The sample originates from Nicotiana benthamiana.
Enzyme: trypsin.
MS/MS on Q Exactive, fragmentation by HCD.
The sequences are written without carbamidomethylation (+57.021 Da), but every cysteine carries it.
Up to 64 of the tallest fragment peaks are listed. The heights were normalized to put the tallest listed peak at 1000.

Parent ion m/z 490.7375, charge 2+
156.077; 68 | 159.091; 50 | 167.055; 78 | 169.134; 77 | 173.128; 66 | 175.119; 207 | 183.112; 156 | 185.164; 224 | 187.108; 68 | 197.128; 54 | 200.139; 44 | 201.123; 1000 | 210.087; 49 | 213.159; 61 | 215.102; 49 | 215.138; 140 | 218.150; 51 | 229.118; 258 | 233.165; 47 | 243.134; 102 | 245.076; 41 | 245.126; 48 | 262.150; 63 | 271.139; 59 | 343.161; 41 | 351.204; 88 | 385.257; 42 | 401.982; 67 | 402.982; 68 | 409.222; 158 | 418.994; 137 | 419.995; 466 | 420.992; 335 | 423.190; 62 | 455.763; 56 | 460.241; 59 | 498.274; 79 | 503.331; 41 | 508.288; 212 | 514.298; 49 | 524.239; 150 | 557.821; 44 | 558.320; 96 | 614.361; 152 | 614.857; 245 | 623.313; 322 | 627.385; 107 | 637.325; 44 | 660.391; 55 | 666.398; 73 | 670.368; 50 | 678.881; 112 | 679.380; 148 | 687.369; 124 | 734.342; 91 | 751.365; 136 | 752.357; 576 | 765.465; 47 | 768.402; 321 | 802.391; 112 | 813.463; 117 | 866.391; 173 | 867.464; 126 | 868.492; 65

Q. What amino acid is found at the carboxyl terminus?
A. R, arginine.

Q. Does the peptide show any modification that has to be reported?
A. Negative.

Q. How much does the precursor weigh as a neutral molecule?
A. The m/z less the proton mass (1.00728), all multiplied by 2, is 979.460 Da.

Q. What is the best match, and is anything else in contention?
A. DLEDVFSR, probability 0.99

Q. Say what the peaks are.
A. 175.119 y_1, 201.123 a_2, 229.118 b_2, 245.126 y_2-NH3, 262.150 y_2, 409.222 y_3, 508.288 y_4, 623.313 y_5, 734.342 y_6-H2O, 752.357 y_6

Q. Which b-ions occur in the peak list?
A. b2.

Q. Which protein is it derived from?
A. Serine/arginine-rich splicing factor RS2Z33-like (LOC104226220, A0A1U7WP89, Nicotiana sylvestris), residues 26 to 33 (not unique: other genes encoding it, 1).

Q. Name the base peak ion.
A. The signal at m/z 201.123 is annotated a_2: the first 2 residues (DL), charge 1+, minus CO.

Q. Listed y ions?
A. y1, y2, y3, y4, y5 and y6.